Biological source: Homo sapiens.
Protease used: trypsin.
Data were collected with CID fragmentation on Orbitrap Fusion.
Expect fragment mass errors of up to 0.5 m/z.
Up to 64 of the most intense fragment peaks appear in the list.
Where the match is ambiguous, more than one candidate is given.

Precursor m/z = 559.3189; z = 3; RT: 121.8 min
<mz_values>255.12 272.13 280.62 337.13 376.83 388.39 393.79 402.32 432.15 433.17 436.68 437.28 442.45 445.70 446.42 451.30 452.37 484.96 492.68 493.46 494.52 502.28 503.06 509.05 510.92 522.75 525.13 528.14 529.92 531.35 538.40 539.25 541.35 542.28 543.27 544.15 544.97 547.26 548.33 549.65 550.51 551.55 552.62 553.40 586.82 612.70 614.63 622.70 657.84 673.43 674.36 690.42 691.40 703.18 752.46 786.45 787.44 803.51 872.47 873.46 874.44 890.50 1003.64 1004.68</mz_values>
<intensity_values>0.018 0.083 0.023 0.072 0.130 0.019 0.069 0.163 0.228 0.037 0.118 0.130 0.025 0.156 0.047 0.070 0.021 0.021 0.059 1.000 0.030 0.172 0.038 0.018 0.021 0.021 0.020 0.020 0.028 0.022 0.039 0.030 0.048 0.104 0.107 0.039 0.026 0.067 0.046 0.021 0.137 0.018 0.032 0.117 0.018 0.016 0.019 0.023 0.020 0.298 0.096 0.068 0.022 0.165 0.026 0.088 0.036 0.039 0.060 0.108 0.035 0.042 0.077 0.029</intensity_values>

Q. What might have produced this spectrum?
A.
- [TMTpro]-IGTNLSLIQC[Carbamidomethyl]PR | firm

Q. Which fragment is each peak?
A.
272.13: y2
432.15: y3
280.62: y4(2+)
786.45: y6
393.79: y6(2+)
873.46: y7
437.28: y7(2+)
690.42: b4
803.51: b5
402.32: b5(2+)
890.50: b6
445.70: b6(2+)
1003.64: b7
502.28: b7(2+)
703.18: b10(2+)
543.27: y4-17
493.46: b7-18(2+)
673.43: y5 or b4-17
553.40: precursor-18(3+)
433.17: y3 13C
544.15: y4-17 13C
691.40: b4 13C
787.44: y6 13C
874.44: y7 13C
1004.68: b7 13C

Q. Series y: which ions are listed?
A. y2, y3, y4, y6 and y7.